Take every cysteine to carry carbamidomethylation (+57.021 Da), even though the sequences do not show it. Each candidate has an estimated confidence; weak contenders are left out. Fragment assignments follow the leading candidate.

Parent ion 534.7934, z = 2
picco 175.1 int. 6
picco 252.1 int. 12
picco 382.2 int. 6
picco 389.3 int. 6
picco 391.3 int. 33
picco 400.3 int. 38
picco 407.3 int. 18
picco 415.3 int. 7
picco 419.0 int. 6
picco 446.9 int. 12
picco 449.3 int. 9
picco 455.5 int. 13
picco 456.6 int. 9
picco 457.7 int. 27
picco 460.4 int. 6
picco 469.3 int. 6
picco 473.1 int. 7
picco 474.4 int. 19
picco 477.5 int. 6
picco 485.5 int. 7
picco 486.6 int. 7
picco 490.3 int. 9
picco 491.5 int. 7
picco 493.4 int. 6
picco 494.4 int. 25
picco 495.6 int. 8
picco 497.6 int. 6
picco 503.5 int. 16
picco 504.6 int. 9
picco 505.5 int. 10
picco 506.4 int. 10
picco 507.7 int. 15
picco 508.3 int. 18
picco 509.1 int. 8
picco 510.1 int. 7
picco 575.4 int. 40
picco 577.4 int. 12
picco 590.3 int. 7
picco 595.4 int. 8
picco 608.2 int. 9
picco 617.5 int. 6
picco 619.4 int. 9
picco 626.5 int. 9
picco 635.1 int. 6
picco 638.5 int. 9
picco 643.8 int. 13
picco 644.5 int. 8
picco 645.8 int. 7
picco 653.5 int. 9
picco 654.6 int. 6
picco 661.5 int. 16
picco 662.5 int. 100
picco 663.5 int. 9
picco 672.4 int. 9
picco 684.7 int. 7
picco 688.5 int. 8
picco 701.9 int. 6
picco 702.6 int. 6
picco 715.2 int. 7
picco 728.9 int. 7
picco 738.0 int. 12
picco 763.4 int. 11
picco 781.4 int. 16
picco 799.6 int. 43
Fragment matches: y1 = 175.1, y4 = 474.4, y5 = 575.4, y6 = 662.5, y7 = 799.6, y7^2+ = 400.3, b3 = 407.3, b4 = 494.4, b5 = 595.4, b7 = 781.4, b2-18 = 252.1, b3-18 = 389.3, b5-18 = 577.4, b7-18 = 763.4, b7^2+ or y7-18^2+ = 391.3, b4 M+1 = 495.6, y6 M+1 = 663.5
Peptide candidates:
1) [+27.9949]-LQHSTSVLR (probable, 85%)
2) none of these (unlikely, 15%)
Chemical formula: C45H77N15O15
Share of listed intensity explained: 49%
Cleavages seen: 6 of 8
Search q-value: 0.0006
Order taken from the database: L1-Q2, S6-V7

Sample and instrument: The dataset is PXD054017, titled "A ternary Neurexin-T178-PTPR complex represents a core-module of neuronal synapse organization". Organisms in this study: Mus musculus and Rattus norvegicus. Conditions of this sample: material: brain membrane fraction; treatment: affinity purification with anti-RTN4R; method: Orbitrap Elite, CID top10. The peptides result from digestion with trypsin. Low-resolution MS/MS; allow 0.5 m/z on fragment masses.